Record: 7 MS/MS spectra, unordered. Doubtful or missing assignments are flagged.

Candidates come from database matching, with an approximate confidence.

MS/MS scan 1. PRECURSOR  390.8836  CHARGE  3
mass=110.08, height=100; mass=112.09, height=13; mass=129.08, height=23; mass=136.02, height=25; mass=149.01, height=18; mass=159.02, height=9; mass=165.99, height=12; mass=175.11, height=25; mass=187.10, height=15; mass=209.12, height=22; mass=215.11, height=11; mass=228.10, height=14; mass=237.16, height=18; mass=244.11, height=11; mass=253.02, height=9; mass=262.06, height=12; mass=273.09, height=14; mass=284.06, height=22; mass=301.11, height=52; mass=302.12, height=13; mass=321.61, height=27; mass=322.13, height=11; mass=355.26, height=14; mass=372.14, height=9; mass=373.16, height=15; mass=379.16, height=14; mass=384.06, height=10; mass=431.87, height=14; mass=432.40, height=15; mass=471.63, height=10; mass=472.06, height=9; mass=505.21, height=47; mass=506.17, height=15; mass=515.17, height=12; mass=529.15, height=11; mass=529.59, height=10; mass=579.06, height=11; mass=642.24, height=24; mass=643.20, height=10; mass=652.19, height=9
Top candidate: unknown

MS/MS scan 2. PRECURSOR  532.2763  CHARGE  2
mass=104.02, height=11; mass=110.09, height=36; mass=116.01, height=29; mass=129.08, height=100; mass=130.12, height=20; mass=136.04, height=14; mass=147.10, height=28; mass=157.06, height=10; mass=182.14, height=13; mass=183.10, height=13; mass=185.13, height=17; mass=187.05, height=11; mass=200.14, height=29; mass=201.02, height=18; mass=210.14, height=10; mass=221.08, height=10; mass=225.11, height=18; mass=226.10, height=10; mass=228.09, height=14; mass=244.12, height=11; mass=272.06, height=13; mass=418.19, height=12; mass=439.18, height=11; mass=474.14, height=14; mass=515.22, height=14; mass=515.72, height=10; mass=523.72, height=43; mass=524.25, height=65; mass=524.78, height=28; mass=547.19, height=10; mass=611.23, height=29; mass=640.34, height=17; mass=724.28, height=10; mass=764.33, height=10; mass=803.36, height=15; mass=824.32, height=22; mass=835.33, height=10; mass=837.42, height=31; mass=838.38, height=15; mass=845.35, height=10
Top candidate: unidentified

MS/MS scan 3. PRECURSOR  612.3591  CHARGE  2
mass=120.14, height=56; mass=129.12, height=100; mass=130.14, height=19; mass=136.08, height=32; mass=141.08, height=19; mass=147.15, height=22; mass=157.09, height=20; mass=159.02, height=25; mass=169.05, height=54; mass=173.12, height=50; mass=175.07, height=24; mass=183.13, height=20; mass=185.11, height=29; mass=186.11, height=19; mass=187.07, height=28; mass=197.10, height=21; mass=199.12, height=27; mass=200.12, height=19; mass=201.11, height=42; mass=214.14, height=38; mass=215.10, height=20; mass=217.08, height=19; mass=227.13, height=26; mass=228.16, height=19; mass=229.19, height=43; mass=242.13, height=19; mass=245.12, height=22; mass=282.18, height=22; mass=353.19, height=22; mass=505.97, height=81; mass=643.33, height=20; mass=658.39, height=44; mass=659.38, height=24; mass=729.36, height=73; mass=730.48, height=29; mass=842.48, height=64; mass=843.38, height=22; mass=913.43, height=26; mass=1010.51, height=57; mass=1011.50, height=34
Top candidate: VNPALAE[Methyl]LNLR
Match confidence: 85%
Next best: anything else 15%
Elemental formula: C54H94N16O16; Bonds covered: 6 of 10; Protein's organism: Homo sapiens
Identified fragments: y1-H2O = 157.09; y1 = 175.07; b2-NH3 = 197.10; b2 = 214.14; y9++ = 505.97; y5 = 658.39; y5 M+1 = 659.38; y6 = 729.36; y6 M+1 = 730.48; y7 = 842.48; y7 M+1 = 843.38; y8 = 913.43; y9 = 1010.51; y9 M+1 = 1011.50

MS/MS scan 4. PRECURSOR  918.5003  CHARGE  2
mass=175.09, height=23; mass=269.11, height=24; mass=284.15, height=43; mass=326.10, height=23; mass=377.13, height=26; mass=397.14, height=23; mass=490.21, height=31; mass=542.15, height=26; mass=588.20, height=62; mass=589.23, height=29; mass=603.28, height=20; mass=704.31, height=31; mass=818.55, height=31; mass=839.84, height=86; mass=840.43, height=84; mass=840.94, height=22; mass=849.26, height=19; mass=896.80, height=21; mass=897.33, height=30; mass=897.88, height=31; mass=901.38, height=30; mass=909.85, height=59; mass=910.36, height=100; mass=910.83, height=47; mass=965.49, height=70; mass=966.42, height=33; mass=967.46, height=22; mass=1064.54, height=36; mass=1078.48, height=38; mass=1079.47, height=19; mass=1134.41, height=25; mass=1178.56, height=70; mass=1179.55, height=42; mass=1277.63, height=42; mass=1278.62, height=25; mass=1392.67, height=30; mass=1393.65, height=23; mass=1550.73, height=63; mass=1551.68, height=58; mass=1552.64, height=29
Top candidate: R[Deamidated]KGTDVNVFNTILTTR
Match confidence: 98%
Elemental formula: C79H134N24O26; Bonds covered: 13 of 15; Protein's organism: Homo sapiens
Identified fragments: y1 = 175.09; b2-NH3 = 269.11; b3-NH3 = 326.10; y3 = 377.13; y4 = 490.21; b5-NH3 = 542.15; y5 = 603.28; y6 = 704.31; y7 = 818.55; y15++ = 839.84; prec-H2O++ = 909.85; y8 = 965.49; y8 M+1 = 966.42; y9 = 1064.54; y10 = 1178.56; y10 M+1 = 1179.55; y11 = 1277.63; y11 M+1 = 1278.62; y12 = 1392.67; y12 M+1 = 1393.65; y14 = 1550.73; y14 M+1 = 1551.68

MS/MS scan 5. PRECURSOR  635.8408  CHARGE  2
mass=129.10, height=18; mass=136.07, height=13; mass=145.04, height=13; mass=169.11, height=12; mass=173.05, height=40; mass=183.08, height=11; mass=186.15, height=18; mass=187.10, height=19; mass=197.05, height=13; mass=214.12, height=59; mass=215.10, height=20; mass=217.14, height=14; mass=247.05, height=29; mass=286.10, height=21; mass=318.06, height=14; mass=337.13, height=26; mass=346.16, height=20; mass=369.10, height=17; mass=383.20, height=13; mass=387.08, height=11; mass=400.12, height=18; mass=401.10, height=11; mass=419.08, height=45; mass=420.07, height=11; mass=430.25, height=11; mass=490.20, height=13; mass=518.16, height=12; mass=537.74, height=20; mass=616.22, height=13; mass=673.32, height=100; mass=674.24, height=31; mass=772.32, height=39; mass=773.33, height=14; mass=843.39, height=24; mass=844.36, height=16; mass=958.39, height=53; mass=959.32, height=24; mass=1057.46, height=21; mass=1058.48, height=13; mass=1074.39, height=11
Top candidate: VNVDAVGGE[Methyl]ALGR
Match confidence: 65%
Next best: VNVDAVGGEALGR[Methyl] 20%; anything else 15%
The fragments leave the site open.
Protein's organism: Homo sapiens
Identified fragments, taking the likeliest candidate: a2 = 186.15; b2-NH3 = 197.05; b2 = 214.12; y7++ = 337.13; a4 = 400.12; y6 = 616.22; y7 = 673.32; y7 M+1 = 674.24; y8 = 772.32; y8 M+1 = 773.33; y9 = 843.39; y9 M+1 = 844.36; y10 = 958.39; y10 M+1 = 959.32; y11 = 1057.46; y11 M+1 = 1058.48

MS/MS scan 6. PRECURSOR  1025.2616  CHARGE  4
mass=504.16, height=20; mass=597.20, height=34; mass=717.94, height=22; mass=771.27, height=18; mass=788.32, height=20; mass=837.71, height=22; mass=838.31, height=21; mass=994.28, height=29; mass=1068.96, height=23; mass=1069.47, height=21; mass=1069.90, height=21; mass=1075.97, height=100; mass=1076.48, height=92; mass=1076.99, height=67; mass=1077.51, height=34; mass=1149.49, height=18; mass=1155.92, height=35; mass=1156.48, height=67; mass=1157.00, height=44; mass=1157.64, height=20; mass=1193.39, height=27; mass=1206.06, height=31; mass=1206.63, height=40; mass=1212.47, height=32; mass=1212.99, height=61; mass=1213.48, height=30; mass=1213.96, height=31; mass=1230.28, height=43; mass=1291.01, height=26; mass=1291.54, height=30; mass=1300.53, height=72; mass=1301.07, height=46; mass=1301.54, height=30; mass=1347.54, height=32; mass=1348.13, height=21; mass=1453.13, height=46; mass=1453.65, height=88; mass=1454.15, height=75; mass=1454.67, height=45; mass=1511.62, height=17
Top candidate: KAPDAGGC[Carbamidomethyl]LHADPDLGVLC[Carbamidomethyl]PTGC[Carbamidomethyl]QLQE[Methyl]ALLQQERPIR
Match confidence: 15%
Next best: KAPDAGGC[Carbamidomethyl]LHADPDLGVLC[Carbamidomethyl]PTGC[Carbamidomethyl]QLQEALLQQE[Methyl]RPIR 10%; KAPDAGGC[Carbamidomethyl]LHADPDLGVLC[Carbamidomethyl]PTGC[Carbamidomethyl]QLQEALLQQER[Methyl]PIR 5%; anything else 70%
The fragments leave the site open.
Identified fragments, taking the likeliest candidate: b10++ = 504.16; b7 = 597.20; y18+++ = 717.94; y19+++ = 771.27; b16++ or b23+++ = 788.32; b17++ = 837.71; y18++ = 1075.97; y19++ = 1156.48; b12 = 1193.39; y32+++ = 1206.06; y20++ = 1212.99; y22++ = 1291.01; y35+++ = 1300.53; y23++ = 1347.54; y25++ = 1453.65

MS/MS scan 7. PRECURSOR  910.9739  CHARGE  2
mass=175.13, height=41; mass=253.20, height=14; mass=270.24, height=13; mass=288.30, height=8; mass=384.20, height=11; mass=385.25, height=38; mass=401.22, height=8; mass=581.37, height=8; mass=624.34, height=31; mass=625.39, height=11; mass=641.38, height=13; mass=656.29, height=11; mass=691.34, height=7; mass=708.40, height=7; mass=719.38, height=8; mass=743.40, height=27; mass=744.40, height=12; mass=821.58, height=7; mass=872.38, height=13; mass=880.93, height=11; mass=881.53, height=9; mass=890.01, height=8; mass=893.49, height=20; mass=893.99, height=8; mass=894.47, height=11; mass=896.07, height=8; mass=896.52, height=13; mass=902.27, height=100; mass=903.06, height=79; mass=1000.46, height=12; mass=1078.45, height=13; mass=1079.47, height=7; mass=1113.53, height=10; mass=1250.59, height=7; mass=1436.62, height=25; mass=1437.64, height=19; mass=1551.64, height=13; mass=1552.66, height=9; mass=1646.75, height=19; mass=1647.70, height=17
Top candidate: IRDWHLKQ[Deamidated]SPASPER
Match confidence: 98%
Elemental formula: C80H125N25O24; Bonds covered: 10 of 14; Protein's organism: Homo sapiens
Identified fragments: y1 = 175.13; b2-NH3 = 253.20; b2 = 270.24; y3-NH3 = 384.20; b3 = 385.25; y3 = 401.22; y6 = 656.29; b5-NH3 = 691.34; b5 = 708.40; y7 = 743.40; y7 M+1 = 744.40; b6 = 821.58; y8 = 872.38; prec-H2O++ = 902.27; y9 = 1000.46; b8 = 1078.45; b8 M+1 = 1079.47; y10 = 1113.53; y11 = 1250.59; y12 = 1436.62; y12 M+1 = 1437.64; y13 = 1551.64; y13 M+1 = 1552.66; b14 = 1646.75; b14 M+1 = 1647.70

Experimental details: Sample from Homo sapiens. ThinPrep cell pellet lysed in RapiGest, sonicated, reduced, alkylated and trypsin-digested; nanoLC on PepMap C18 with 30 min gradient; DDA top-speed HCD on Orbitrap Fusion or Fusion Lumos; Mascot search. The digesting enzyme was trypsin. Fragments were measured at unit resolution, so match them within 0.5 m/z.